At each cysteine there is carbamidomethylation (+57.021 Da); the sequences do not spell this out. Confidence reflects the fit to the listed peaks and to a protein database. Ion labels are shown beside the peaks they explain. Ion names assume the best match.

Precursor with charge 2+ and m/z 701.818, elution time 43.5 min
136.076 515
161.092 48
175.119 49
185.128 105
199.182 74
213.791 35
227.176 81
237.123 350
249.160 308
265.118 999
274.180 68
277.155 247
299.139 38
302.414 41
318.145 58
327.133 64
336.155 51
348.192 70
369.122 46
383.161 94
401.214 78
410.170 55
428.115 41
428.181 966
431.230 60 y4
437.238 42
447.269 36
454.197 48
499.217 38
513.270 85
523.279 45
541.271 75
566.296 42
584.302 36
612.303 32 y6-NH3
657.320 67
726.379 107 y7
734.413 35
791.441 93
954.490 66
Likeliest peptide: DTSCVNPPTVQNA
Reliability: low
Other possibilities: nothing close

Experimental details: The sample material stems from Homo sapiens. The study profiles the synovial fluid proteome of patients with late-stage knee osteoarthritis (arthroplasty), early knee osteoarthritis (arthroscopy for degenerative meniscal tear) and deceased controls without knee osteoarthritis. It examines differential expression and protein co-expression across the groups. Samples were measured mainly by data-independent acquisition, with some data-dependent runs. Sample details: material: synovial fluid; clinical group: knee osteoarthritis. Cleaved with trypsin. The fragmentation method was HCD, and the measurements were made on Q Exactive HF-X.